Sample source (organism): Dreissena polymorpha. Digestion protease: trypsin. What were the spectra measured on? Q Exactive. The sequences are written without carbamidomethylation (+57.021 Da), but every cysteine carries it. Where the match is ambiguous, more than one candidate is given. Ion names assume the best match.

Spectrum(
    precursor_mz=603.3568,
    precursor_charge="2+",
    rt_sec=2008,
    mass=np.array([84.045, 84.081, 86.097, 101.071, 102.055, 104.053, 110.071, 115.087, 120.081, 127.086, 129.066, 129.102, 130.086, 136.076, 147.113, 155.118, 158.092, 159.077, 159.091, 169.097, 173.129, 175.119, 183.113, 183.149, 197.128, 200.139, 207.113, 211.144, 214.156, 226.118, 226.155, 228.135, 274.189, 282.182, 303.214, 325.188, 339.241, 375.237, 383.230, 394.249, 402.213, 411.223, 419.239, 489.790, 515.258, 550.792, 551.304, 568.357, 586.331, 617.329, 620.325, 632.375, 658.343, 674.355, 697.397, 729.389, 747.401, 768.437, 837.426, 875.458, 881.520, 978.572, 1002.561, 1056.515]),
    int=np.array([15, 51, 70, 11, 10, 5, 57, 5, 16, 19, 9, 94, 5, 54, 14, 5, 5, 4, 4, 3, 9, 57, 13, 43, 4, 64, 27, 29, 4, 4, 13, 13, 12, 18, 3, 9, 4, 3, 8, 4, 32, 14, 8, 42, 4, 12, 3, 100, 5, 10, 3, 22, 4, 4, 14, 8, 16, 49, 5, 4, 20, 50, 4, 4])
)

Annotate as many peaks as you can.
{"y5+": 568.357, "imm. L/I": 86.097, "a2+": 200.139, "y1+": 175.119, "imm. K-NH3": 84.081, "y9+": 978.572, "y7+": 768.437, "internal-LP-CO": 183.149, "y9++": 489.790, "internal-LP": 211.144, "y8+": 881.520, "internal-PLA": 282.182, "imm. E-H2O": 84.045, "y6+": 697.397, "internal-PLAE": 411.223, "b2+": 228.135, "imm. E": 102.055, "b3+": 325.188, "y1-NH3+": 158.092, "internal-PA": 169.097, "y2+": 303.214}

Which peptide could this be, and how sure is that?
NLPLAEPPAKR (confidence 99%)

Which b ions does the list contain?
b2 and b3.

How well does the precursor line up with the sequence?
Since the calculated m/z is 603.3537, the error works out to +5.2 ppm.